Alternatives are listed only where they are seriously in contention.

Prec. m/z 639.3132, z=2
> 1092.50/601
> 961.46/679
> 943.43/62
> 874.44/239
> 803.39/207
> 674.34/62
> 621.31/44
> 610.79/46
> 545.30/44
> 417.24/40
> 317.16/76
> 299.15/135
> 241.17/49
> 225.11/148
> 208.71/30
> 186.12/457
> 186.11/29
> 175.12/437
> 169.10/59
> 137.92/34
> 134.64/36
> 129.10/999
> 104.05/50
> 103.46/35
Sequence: GKMSAEEQLER
Confidence: confident, 99%
Molecular formula: C51H88N16O20S; Precursor mass error: +2.9 ppm; Share of listed intensity explained: 69%; From protein: Pleckstrin homology domain-containing family A member 7 (PLEKHA7, Q6IQ23); Precursor neutral mass: 1276.612 Da; Residues whose order the peaks leave open: L9-E10
Ion assignments: M immonium (104.05) | b2-NH3 (169.10) | y1 (175.12) | b2 (186.12) | b3-H2O (299.15) | b3 (317.16) | y3 (417.24) | y4 (545.30) | y10²⁺ (610.79) | y5 (674.34) | y6 (803.39) | y7 (874.44) | y8-H2O (943.43) | y8 (961.46) | y9 (1092.50)

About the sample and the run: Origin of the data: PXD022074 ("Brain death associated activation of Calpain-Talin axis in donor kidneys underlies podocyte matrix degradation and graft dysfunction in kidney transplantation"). The biological source of the sample is Homo sapiens. Sample conditions: run type: fraction series; material: kidney cortex biopsy, pooled; fraction: gel slice 06. The digesting enzyme was trypsin. Instrument used: Q Exactive HF.